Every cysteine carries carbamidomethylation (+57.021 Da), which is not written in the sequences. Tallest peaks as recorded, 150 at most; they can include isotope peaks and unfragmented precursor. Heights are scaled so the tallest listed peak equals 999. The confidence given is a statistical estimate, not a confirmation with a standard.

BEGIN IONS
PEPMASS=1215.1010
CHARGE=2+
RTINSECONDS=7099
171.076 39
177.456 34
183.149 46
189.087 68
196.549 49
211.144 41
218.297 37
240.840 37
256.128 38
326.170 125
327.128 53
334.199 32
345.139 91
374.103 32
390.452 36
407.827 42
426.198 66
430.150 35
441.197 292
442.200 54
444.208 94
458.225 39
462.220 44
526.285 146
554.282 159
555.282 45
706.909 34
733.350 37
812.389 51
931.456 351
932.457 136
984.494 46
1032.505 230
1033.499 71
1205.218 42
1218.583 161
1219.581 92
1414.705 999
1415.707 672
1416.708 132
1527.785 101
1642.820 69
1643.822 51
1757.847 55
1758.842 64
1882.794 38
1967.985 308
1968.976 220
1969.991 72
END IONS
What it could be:
* TSSSVPLDDIPVWTPTAGGSGQTR - 90%
Modified residues: none
Monoisotopic mass: 2428.1870 Da
Error: +0.2 ppm
From protein: Mono-ADP ribosylhydrolase 1 (MACROD1, A0A671X5Q7)
Position in protein: 155-178
Organism: Sparus aurata
Measured neutral mass: 2428.187 Da
Residues the ladder does not order: T1-S2, S3-V5, P6-L7, P11-V12, P15-T16, A17-R24
Peak labels:
171.076 b2-H2O
183.149 int(PL-CO)
189.087 b2
211.144 int(PL)
326.170 int(PLD)
345.139 b4-H2O
441.197 int(PLDD)
442.200 int(PLDD) M+1
444.208 b5-H2O
462.220 b5
554.282 int(PLDDI)
555.282 int(PLDDI) M+1
733.350 y8
931.456 y10
932.457 y10 M+1
984.494 y19 2+
1032.505 y11
1033.499 y11 M+1
1218.583 y12
1219.581 y12 M+1
1414.705 y14
1415.707 y14 M+1
1416.708 y14 M+2
1527.785 y15
1642.820 y16
1643.822 y16 M+1
1757.847 y17
1758.842 y17 M+1
1967.985 y19
1968.976 y19 M+1
1969.991 y19 M+2

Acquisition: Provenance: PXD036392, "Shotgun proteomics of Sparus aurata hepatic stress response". Biological source: Sparus aurata. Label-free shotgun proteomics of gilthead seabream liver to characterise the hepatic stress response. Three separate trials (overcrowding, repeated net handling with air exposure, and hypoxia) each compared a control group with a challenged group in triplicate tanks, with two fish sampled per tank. The proteins underwent trypsin digestion. Spectrometer: Q Exactive.